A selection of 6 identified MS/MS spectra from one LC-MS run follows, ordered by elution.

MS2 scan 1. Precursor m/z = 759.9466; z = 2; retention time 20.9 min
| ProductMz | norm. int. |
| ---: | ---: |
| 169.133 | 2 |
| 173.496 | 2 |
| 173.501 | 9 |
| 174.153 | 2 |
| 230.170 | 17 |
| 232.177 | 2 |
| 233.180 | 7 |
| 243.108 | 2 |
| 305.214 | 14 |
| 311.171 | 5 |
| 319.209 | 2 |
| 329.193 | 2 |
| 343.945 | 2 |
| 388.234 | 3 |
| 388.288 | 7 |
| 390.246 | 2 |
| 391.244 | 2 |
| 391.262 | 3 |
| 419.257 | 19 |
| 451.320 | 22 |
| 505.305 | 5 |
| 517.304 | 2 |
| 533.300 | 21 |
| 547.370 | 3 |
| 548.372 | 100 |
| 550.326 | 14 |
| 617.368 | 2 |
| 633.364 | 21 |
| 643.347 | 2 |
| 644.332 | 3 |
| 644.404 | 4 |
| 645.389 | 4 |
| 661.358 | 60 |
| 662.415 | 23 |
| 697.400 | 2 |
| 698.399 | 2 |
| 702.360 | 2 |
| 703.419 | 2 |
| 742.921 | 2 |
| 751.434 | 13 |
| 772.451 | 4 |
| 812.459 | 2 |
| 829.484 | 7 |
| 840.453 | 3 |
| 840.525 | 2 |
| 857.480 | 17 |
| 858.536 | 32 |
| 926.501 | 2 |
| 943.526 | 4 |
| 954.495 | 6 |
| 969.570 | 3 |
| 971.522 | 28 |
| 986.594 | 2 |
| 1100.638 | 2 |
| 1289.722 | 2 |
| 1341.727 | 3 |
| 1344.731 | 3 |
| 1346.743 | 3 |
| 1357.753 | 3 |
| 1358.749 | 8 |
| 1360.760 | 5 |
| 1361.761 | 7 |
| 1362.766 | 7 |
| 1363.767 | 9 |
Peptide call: [TMTpro]-NNQPVNPK[TMTpro] (prob. 0.99)
Chemical formula: C54[13C]14H113N15[15N]4O19 | Calculated monoisotopic mass: 1517.8811 Da | Matched intensity: 75% | Stretches of unproven order: P4-V5
Fragment ions:
m/z 243.108: int. NQ
m/z 305.214: intact tag
m/z 311.171: int. PVN
m/z 391.262: a1
m/z 419.257: b1
m/z 451.320: y1
m/z 505.305: a2
m/z 533.300: b2
m/z 548.372: y2
m/z 633.364: a3
m/z 643.347: b3-H2O
m/z 644.332: b3-NH3
m/z 644.404: y3-H2O
m/z 645.389: y3-NH3
m/z 661.358: b3
m/z 662.415: y3
m/z 751.434: precursor-NH3^2
m/z 829.484: a5
m/z 840.453: b5-NH3
m/z 857.480: b5
m/z 858.536: y5
m/z 943.526: a6
m/z 954.495: b6-NH3
m/z 969.570: y6-NH3
m/z 971.522: b6
m/z 986.594: y6
m/z 1100.638: y7

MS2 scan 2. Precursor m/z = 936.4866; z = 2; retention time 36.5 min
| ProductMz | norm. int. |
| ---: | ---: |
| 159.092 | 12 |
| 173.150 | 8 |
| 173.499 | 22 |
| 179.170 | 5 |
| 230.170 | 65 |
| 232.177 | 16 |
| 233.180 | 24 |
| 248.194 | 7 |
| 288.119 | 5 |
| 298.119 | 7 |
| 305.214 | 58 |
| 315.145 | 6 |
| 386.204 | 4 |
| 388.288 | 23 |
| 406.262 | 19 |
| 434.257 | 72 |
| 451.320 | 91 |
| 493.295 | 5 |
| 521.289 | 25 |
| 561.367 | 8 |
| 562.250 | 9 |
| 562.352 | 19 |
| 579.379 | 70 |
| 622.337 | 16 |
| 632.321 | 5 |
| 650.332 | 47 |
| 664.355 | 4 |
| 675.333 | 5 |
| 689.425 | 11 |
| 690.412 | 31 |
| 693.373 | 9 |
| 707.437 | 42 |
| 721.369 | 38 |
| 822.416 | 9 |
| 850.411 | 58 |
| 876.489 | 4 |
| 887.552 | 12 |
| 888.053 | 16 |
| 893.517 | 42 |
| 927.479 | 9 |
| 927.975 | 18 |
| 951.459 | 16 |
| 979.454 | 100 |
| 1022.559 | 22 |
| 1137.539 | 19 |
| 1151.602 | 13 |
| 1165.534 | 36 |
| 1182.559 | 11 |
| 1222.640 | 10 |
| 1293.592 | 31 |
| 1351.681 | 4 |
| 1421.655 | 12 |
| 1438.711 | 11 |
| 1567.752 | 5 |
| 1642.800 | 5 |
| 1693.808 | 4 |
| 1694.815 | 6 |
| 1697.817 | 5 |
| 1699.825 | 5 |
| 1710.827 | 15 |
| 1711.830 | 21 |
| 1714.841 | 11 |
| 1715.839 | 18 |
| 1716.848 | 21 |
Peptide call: [TMTpro]-ESEAEEWQQK[TMTpro] (prob. 0.99)
Chemical formula: C69[13C]14H128N16[15N]4O28 | Calculated monoisotopic mass: 1870.9558 Da | Matched intensity: 74% | Stretches of unproven order: none
Fragment ions:
m/z 159.092: Imm-W
m/z 288.119: int. SEA
m/z 305.214: intact tag
m/z 315.145: int. WQ
m/z 406.262: a1
m/z 434.257: b1
m/z 451.320: y1
m/z 493.295: a2
m/z 521.289: b2
m/z 561.367: y2-H2O
m/z 562.352: y2-NH3
m/z 579.379: y2
m/z 622.337: a3
m/z 632.321: b3-H2O
m/z 650.332: b3
m/z 689.425: y3-H2O
m/z 690.412: y3-NH3
m/z 693.373: a4
m/z 707.437: y3
m/z 721.369: b4
m/z 822.416: a5
m/z 850.411: b5
m/z 876.489: y4-NH3
m/z 893.517: y4
m/z 927.479: precursor-H2O^2
m/z 927.975: precursor-NH3^2
m/z 951.459: a6
m/z 979.454: b6
m/z 1022.559: y5
m/z 1137.539: a7
m/z 1151.602: y6
m/z 1165.534: b7
m/z 1222.640: y7
m/z 1293.592: b8
m/z 1351.681: y8
m/z 1421.655: b9
m/z 1438.711: y9

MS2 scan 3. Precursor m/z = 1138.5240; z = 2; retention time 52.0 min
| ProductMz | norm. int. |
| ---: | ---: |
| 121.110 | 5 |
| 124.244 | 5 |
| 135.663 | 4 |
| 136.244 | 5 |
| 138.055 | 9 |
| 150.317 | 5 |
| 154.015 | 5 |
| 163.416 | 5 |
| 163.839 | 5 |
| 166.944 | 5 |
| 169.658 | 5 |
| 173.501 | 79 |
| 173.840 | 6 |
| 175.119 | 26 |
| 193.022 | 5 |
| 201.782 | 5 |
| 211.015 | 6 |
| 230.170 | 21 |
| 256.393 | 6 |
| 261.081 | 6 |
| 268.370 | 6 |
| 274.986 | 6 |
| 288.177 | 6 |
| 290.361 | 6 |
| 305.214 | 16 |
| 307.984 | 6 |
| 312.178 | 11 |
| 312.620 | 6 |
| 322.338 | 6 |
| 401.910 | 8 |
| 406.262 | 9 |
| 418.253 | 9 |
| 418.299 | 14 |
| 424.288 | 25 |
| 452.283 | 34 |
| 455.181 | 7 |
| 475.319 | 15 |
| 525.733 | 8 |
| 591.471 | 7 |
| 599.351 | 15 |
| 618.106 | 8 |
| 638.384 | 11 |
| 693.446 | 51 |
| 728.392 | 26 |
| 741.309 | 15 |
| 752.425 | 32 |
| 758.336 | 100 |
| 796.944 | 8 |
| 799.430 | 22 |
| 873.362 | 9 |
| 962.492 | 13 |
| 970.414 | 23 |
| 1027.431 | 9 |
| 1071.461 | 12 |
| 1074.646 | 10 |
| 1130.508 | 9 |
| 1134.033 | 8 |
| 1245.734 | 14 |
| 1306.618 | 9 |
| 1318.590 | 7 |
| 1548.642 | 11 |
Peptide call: [TMTpro]-FFEAYNETPDGTQC[Carbamidomethyl]HR (prob. 0.99)
Chemical formula: C93[13C]7H143N25[15N]2O32S | Calculated monoisotopic mass: 2275.0289 Da | Matched intensity: 44% | Stretches of unproven order: N6-E7, G11-C14
Fragment ions:
m/z 175.119: y1
m/z 305.214: intact tag
m/z 312.178: y2
m/z 424.288: a1
m/z 452.283: b1
m/z 455.181: y3-NH3
m/z 599.351: b2
m/z 728.392: b3
m/z 741.309: y6-NH3
m/z 758.336: y6
m/z 799.430: b4
m/z 873.362: y7
m/z 962.492: b5
m/z 970.414: y8
m/z 1071.461: y9
m/z 1306.618: b8
m/z 1548.642: y13

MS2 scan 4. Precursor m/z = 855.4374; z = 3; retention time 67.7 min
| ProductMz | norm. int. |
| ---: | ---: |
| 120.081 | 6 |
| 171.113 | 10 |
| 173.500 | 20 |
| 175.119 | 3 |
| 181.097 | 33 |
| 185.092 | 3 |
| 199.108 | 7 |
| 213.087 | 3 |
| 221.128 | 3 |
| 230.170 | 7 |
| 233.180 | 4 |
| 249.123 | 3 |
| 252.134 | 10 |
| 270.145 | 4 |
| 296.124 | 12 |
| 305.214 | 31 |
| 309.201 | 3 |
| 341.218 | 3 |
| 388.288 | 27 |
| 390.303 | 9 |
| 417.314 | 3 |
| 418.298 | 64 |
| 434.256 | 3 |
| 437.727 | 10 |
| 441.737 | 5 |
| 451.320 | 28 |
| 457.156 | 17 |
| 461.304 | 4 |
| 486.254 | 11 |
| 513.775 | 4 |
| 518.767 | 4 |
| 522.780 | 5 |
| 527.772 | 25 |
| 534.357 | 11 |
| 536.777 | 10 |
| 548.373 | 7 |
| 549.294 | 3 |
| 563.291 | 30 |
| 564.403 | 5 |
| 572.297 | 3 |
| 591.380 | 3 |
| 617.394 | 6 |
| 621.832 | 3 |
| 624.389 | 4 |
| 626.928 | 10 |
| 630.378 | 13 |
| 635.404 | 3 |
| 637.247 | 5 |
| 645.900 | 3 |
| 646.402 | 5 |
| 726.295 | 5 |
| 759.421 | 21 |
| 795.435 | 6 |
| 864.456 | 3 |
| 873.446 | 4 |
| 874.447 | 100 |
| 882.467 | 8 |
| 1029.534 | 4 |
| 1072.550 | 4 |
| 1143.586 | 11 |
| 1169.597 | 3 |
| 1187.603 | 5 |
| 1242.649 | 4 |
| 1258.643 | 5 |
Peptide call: [TMTpro]-LPDEDPTAVAGTFSC[Carbamidomethyl]TM[Oxidation]K[TMTpro] (prob. 0.90)
Chemical formula: C98[13C]14H180N22[15N]4O37S2 | Calculated monoisotopic mass: 2563.2795 Da | Matched intensity: 53% | Stretches of unproven order: P2-D3, P6-T7, A10-M17
Fragment ions:
m/z 120.081: Imm-F
m/z 252.134: int. PTA-H2O
m/z 270.145: int. PTA
m/z 305.214: intact tag
m/z 390.303: a1
m/z 418.298: b1
m/z 451.320: y1
m/z 457.156: int. PDED
m/z 534.357: y2-CH4SO
m/z 630.378: b3
m/z 635.404: y3-CH4SO
m/z 759.421: b4
m/z 795.435: y4-CH4SO
m/z 874.447: b5
m/z 882.467: y5-CH4SO
m/z 1029.534: y6-CH4SO
m/z 1072.550: b7
m/z 1143.586: b8
m/z 1187.603: y8-CH4SO
m/z 1242.649: b9
m/z 1258.643: y9-CH4SO

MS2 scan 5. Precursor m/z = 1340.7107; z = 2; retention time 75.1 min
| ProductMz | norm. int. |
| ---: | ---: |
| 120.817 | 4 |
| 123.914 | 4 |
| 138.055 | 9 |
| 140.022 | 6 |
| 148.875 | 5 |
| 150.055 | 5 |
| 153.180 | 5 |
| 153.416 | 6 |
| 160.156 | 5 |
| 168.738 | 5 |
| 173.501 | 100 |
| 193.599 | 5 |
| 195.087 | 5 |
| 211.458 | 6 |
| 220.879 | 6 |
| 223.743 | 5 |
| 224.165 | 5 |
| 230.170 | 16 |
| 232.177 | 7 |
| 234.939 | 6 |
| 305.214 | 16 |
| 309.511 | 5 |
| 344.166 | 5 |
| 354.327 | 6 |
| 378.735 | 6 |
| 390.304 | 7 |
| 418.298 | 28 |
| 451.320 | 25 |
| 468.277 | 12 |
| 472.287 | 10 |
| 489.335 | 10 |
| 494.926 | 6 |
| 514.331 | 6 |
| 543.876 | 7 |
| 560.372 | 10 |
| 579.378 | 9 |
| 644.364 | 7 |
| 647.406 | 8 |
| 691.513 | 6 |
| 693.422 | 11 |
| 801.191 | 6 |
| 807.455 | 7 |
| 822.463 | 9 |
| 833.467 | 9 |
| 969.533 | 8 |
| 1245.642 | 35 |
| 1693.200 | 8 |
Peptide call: [TMTpro]-LAASGEGGLQELSGHFENQK[TMTpro] (prob. 0.99)
Chemical formula: C104[13C]14H188N28[15N]4O38 | Calculated monoisotopic mass: 2679.4113 Da | Matched intensity: 30% | Stretches of unproven order: G5-E6, G7-H15
Fragment ions:
m/z 305.214: intact tag
m/z 390.304: a1
m/z 418.298: b1
m/z 451.320: y1
m/z 489.335: b2
m/z 560.372: b3
m/z 579.378: y2
m/z 647.406: b4
m/z 693.422: y3
m/z 822.463: y4
m/z 833.467: b6
m/z 969.533: y5

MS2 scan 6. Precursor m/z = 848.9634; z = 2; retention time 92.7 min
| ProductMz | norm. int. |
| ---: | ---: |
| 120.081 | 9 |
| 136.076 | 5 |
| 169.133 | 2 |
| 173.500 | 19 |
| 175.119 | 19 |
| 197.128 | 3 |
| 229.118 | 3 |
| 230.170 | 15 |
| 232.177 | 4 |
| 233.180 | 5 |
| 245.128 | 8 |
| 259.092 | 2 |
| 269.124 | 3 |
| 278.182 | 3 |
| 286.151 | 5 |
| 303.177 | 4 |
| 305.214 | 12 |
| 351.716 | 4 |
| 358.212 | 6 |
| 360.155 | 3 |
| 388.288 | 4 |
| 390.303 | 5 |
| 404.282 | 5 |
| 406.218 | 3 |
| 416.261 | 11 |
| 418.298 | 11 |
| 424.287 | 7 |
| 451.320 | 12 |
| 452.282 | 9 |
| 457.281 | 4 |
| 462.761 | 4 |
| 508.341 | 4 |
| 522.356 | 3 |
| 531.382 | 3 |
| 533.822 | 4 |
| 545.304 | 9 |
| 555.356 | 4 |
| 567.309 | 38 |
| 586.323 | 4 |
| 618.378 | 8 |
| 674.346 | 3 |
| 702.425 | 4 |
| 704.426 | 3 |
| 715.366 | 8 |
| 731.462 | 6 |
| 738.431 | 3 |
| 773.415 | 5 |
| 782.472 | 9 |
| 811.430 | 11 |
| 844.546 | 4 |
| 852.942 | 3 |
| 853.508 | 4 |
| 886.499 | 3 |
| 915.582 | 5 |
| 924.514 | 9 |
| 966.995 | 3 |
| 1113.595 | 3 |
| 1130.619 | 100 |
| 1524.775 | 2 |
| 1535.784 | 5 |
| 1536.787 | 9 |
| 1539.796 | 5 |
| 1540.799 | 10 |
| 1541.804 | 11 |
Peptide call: [TMTpro]-FDPFIVEEIQR (prob. 0.99)
Chemical formula: C73[13C]7H122N16[15N]2O22 | Calculated monoisotopic mass: 1695.9157 Da | Matched intensity: 57% | Stretches of unproven order: P3-F4
Fragment ions:
m/z 120.081: Imm-F
m/z 175.119: y1
m/z 229.118: int. VE
m/z 245.128: int. PF
m/z 259.092: int. EE
m/z 286.151: y2-NH3
m/z 303.177: y2
m/z 305.214: intact tag
m/z 358.212: int. PFI
m/z 360.155: int. DPF
m/z 416.261: y3
m/z 424.287: a1
m/z 452.282: b1
m/z 457.281: int. PFIV
m/z 545.304: y4
m/z 567.309: b2
m/z 586.323: int. PFIVE
m/z 674.346: y5
m/z 715.366: int. PFIVEE
m/z 773.415: y6
m/z 811.430: b4
m/z 886.499: y7
m/z 924.514: b5
m/z 1113.595: y9-NH3
m/z 1130.619: y9

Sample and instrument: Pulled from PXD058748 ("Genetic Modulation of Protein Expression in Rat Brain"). The biological source of the sample is Rattus norvegicus. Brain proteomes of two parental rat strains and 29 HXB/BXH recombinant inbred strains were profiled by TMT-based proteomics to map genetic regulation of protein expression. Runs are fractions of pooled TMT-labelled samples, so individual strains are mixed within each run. Recorded for this sample: material: whole brain. Digestion of the proteins employed trypsin. Mass spectrometer: Orbitrap Fusion. Fragmentation method: HCD.